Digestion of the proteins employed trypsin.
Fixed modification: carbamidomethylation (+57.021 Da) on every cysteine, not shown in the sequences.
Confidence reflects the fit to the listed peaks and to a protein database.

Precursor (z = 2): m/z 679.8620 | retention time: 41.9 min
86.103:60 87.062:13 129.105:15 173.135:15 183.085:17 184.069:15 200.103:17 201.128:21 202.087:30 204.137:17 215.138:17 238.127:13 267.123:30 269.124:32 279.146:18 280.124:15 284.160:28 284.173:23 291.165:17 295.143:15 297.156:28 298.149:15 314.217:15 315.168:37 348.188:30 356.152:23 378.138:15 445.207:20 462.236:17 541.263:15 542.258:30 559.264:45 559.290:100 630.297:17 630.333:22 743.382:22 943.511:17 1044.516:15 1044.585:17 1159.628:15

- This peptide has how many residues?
  Residues: 14.

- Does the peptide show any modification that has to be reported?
  No.

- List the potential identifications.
  NSITSILAPNGSGK, 99%

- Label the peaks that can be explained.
  - y1-H2O, 129.105
- b2-H2O, 184.069
- int(SI), 201.128
- b2, 202.087
- y2, 204.137
- int(IT), 215.138
- int(PNG), 269.124
- y3, 291.165
- b3-H2O, 297.156
- b3-NH3, 298.149
- b3, 315.168
- y4, 348.188
- y5-NH3, 445.207
- y5, 462.236
- y6-H2O, 541.263
- y6-NH3, 542.258
- y6, 559.290
- y7, 630.333
- y8, 743.382
- y10, 943.511
- y11, 1044.585

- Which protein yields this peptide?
  Probable iron chelatin transport ATP-binding protein HP_0888 (HP_0888, O05732, Helicobacter pylori), residues 28 to 41.

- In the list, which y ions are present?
  y2, y3, y4, y5, y6, y7, y8, y10 and y11.

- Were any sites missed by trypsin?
  No, none.

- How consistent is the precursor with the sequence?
  Computed m/z 679.8673, giving -7.9 ppm error.